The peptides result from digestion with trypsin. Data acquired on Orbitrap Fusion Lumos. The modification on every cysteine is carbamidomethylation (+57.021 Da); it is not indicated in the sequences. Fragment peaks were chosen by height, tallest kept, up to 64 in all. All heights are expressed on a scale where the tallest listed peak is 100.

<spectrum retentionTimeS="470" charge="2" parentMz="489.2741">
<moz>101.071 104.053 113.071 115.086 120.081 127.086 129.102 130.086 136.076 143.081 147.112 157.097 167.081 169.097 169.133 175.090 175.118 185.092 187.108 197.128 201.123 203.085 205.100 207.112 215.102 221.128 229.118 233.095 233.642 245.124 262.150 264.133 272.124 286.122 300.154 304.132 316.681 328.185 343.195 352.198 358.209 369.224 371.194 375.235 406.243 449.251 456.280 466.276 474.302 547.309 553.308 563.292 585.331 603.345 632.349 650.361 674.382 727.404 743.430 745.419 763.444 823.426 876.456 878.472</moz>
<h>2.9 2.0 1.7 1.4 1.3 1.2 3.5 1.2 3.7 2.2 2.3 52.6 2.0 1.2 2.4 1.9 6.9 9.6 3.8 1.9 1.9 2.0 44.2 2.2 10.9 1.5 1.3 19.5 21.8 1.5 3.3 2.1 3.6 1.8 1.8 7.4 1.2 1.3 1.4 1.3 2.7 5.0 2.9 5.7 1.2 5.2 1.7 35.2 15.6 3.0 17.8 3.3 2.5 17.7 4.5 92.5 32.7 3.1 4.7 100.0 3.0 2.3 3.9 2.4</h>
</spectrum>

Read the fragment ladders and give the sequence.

Precursor m/z = 489.2741, charge = 2+, neutral mass = 976.534 Da.

y-ion ladder, read starting at the C-terminus, from H2O plus a proton (19.018):
y1 175.118: +156.100 = R
y3 369.224: +194.106 = maybe P + P
y4 466.276: +97.052 = P
y5 553.308: +87.032 = S
y6 650.361: +97.053 = P
y7 763.444: +113.083 = L/I
y8 878.472: +115.028 = D
Delta (MH+ - last y): 99.07 = V

Beginning at a proton (1.007), read the b ions from the N-terminus:
b2 215.102: +214.095 = a gap that fits D + V (order open)
b3 328.185: +113.083 = L/I

These steps get as far as VDLPSP(194.106 Da)R, leaving the gaps open. L stands for leucine or isoleucine, which have the same mass.

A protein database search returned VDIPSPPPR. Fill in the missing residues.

194.106 Da is PP, whose residues add up to 194.106.
The peptide's calculated mass is 976.534 Da.

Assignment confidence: 99%
Peak identities: 650.361 (y6) | 466.276 (y4) | 233.642 (y4 2+) | 553.308 (y5) | 215.102 (b2) | 175.118 (y1) | 449.251 (y4-NH3) | 369.224 (y3) | 632.349 (y6-H2O) | 187.108 (a2) | 763.444 (y7) | 878.472 (y8) | 328.185 (b3) | 352.198 (y3-NH3) | 316.681 (y6-H2O 2+)